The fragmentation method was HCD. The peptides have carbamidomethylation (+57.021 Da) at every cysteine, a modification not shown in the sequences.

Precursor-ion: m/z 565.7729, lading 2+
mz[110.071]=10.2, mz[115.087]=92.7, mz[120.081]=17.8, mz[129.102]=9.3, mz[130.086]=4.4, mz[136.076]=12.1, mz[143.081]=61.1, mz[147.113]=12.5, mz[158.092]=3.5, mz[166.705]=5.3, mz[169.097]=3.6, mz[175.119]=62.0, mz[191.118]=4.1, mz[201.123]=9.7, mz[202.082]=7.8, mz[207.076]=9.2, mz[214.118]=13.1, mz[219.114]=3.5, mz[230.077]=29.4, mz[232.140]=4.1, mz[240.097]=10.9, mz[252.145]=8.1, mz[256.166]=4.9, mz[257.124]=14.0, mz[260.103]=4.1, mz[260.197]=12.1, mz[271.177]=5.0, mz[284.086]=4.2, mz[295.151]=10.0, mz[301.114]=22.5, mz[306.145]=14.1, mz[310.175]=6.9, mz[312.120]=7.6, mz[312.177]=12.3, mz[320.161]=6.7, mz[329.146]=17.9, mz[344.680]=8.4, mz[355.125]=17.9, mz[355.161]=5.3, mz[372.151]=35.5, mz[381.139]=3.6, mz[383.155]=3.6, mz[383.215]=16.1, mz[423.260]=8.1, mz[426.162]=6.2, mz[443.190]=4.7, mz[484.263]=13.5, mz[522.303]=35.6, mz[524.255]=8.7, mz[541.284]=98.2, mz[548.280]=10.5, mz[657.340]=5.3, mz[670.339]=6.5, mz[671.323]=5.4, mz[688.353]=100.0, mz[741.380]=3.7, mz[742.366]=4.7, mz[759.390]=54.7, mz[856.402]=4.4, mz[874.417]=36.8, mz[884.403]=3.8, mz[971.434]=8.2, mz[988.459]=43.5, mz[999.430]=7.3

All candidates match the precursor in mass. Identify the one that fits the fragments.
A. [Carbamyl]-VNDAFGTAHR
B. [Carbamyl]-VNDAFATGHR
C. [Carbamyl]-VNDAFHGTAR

A: [Carbamyl]-VNDAFGTAHR.

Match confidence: firm
Peaks accounted for:
688.353,y6
541.284,y5
115.087,a1
175.119,y1
143.081,b1
759.390,y7
988.459,y9
874.417,y8
372.151,b3
230.077,int(ND)
301.114,int(NDA)
355.125,b3-NH3
120.081,F immonium
383.215,y3
306.145,int(FGT)
257.124,b2
484.263,y4
312.177,y2
240.097,b2-NH3
110.071,H immonium
295.151,y2-NH3
524.255,y5-NH3
344.680,y6++
971.434,y9-NH3
202.082,int(ND-CO)
670.339,y6-H2O
426.162,b4-NH3
671.323,y6-NH3
742.366,y7-NH3
443.190,b4
856.402,y8-H2O
191.118,int(AF-CO)
741.380,y7-H2O
158.092,y1-NH3
219.114,int(AF)